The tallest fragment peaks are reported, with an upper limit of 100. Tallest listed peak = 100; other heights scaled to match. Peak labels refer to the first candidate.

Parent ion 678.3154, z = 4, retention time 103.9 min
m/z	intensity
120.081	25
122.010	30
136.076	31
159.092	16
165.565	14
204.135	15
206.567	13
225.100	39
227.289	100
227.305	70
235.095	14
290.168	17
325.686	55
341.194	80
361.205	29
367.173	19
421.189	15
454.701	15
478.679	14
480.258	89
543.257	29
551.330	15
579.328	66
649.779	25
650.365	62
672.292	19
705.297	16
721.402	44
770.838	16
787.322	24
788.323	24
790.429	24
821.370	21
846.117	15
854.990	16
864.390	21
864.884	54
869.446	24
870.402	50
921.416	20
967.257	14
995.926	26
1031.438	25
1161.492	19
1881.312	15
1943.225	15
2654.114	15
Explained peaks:
204.135 → y2 +GK
341.194 → y3 +H
543.257 → y5 +SN[Deamidated]
672.292 → y6 +E
864.390 → y15++
225.100 → b2 +HS
367.173 → b4 +AA
480.258 → b5 +L
579.328 → b6 +V
290.168 → b6++
650.365 → b7 +A
325.686 → b7++
721.402 → b8 +A
361.205 → b8++
870.402 → b9 +C[Methylthio]
705.297 → y12-NH3++
551.330 → a6
159.092 → imm W
Top hit: HSAALVAAC[Methylthio]ISTIEHSTWNESN[Deamidated]HGK - 98%
Chemical formula: C114H176N34O39S2; Monoisotopic mass: 2709.2275 Da; Backbone bonds with an ion: 12 of 24; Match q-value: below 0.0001; Observed mass: 2709.232 Da

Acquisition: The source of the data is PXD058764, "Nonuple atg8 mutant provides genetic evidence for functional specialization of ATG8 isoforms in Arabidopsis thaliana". Sample from Arabidopsis thaliana. Sample conditions: strain: Col-0; material: seedlings, 7-day-old; extract: streptavidin pull-down of biotinylated proteins, on-bead trypsin digest. The digest was prepared with trypsin. The spectra come from Orbitrap Exploris 480, and fragmentation was by HCD.